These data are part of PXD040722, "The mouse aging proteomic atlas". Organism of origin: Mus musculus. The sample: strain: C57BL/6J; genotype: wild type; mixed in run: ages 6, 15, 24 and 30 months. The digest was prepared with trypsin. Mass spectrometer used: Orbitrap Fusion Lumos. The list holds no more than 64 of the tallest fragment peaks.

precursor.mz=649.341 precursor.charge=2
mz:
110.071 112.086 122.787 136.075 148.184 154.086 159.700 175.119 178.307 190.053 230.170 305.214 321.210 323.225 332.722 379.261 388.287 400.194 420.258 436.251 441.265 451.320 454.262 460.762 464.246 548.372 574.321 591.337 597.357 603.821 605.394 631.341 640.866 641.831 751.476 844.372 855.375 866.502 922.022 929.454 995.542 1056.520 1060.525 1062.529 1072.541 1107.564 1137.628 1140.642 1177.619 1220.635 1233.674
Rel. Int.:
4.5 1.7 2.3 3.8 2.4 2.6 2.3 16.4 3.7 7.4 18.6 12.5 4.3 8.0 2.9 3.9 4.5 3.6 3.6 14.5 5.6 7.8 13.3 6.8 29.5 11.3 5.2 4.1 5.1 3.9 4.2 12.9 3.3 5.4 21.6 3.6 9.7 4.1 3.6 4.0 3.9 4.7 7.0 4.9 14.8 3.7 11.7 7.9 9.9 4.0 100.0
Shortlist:
#1 [+42.0106]-M[+15.9949]IEDSGK[+304.2071]R (probable, 90%)
Calculated mass: 1296.6668 Da | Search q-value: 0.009 | Protein match: Dystrobrevin alpha (Dtna, Q9D2N4) | Organism: Mus musculus | Observed mass: 1296.667 Da | Order not shown by the fragments: S5-K7
Fragment annotation: y1 at 175.119, y4 at 751.476, y5 at 866.502, y6 at 995.542, b1 at 190.053, imm(R-NH3) at 112.086, tag ion at 305.214